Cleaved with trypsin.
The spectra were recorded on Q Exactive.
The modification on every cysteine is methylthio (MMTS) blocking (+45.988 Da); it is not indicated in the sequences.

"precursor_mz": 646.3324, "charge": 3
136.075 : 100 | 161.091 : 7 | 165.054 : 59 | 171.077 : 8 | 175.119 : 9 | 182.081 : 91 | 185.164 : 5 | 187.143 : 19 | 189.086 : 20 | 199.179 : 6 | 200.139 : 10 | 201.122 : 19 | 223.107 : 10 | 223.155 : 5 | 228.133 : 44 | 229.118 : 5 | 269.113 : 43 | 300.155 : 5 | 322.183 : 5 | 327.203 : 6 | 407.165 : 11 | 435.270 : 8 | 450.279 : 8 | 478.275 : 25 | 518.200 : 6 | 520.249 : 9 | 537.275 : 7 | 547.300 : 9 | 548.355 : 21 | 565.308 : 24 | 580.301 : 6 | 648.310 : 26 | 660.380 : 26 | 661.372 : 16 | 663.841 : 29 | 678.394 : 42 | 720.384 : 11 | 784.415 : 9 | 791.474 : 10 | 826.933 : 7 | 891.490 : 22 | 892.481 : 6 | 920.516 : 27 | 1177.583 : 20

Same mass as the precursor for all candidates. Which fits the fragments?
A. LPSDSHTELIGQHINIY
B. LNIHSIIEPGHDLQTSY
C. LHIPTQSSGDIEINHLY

Choose B, LNIHSIIEPGHDLQTSY. Matched fragment ions of the b and y series: 1 for A, 11 for B and 2 for C.

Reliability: 0.99
Fragment annotation: 136.075 immonium Y, 161.091 internal TS-CO, 171.077 internal TS-H2O, 182.081 y1, 189.086 internal TS, 200.139 a2, 201.122 internal SI, 228.133 b2, 229.118 internal DL, 269.113 y2, 407.165 internal PGHD, 450.279 a4, 478.275 b4, 520.249 internal PGHDL, 547.300 b5-H2O, 565.308 b5, 648.310 internal PGHDLQ, 660.380 b6-H2O, 661.372 b6-NH3, 663.841 b12++, 678.394 b6, 720.384 b13++, 784.415 b14++, 791.474 b7, 920.516 b8